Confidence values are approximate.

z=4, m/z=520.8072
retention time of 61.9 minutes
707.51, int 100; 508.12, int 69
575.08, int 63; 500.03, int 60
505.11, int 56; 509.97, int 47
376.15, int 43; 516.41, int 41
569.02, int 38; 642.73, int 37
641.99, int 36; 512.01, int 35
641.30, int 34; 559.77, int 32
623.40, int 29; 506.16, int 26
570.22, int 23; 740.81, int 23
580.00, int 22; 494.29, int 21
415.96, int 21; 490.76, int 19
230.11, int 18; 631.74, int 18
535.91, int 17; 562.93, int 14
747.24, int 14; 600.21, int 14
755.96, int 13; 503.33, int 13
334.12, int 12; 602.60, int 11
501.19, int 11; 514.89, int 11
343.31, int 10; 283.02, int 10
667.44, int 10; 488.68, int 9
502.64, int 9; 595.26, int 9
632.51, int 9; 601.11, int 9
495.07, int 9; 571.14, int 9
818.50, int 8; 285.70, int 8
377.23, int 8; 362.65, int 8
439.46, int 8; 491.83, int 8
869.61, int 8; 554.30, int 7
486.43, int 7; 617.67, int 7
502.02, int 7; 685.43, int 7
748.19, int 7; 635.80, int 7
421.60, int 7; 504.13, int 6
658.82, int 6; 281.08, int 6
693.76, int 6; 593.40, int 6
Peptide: [TMT6plex]-LTGVFAPRPSTGPH[Carbamidomethyl]K[TMT6plex]
ID confidence: high, 90%
Alternative assignments: none
Chemical formula: C89[13C]8H156N24[15N]2O24
Intensity explained: 31%
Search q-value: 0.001
Protein's organism: Mus musculus
Neutral mass: 2079.200 Da
Residues whose order the peaks leave open: T2-V4, F5-A6, P7-R8, P9-G12
Assignments: 285.70 y2²⁺, 343.31 b1, 376.15 y1, 377.23 y1 13C, 505.11 y7²⁺, 516.41 precursor-H2O⁴⁺, 569.02 b14³⁺, 600.21 b4, 631.74 y9²⁺, 667.44 y3 or y10²⁺, 707.51 b12²⁺, 740.81 y11²⁺, 755.96 b13²⁺, 818.50 b6, 869.61 y14²⁺

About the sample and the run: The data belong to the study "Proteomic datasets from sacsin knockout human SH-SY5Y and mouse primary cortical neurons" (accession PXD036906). Species of origin: Mus musculus. Peptides were generated by digestion with trypsin. For these spectra the fragmentation method was CID. Low-resolution MS/MS; allow 0.5 m/z on fragment masses.